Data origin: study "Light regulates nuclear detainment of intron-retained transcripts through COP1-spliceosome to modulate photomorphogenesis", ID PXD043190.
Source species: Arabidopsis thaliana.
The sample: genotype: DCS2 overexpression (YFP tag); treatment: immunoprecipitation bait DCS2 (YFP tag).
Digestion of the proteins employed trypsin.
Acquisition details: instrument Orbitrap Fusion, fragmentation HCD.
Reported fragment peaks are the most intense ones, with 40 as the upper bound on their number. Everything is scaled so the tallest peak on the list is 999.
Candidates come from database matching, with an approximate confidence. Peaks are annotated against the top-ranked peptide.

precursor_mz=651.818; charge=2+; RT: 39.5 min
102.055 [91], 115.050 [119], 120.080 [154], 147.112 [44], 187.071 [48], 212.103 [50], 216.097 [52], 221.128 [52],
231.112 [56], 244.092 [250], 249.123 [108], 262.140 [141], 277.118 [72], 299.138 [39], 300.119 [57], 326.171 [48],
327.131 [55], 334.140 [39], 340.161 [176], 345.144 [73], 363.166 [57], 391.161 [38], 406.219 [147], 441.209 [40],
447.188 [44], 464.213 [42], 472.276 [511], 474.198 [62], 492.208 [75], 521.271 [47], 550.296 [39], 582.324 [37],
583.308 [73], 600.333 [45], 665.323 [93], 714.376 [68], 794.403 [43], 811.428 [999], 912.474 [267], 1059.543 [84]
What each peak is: {"102.055": "Imm-E", "115.050": "b2+", "120.080": "Imm-F", "147.112": "y1+", "187.071": "int(GE)", "212.103": "int(PN)", "216.097": "a3+", "221.128": "int(FT-CO)", "231.112": "int(FT-H2O)", "244.092": "b3+", "249.123": "int(FT)", "262.140": "y2+", "277.118": "int(EF)", "326.171": "int(PID)", "334.140": "int(GEF)", "340.161": "int(PNQ)", "363.166": "a4+", "391.161": "b4+", "406.219": "y7++", "441.209": "int(TPNQ)", "464.213": "a5+", "472.276": "y4+", "474.198": "b5-H2O+", "492.208": "b5+", "521.271": "y9-H2O++", "550.296": "int(PNQPI)", "582.324": "y5-H2O+", "583.308": "y5-NH3+", "600.333": "y5+", "665.323": "int(PNQPID)", "714.376": "y6+", "794.403": "y7-NH3+", "811.428": "y7+", "912.474": "y8+", "1059.543": "y9+"}
Call: GGEFTPNQPIDK
P(correct): 0.99
Could also be: none close
Mods: none | Calculated mass: 1301.6252 Da | Explained intensity: 94% | Bond coverage: 9 of 11 | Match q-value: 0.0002 | Specificity: one end was not made by the enzyme | Residues whose order the peaks leave open: P9-I10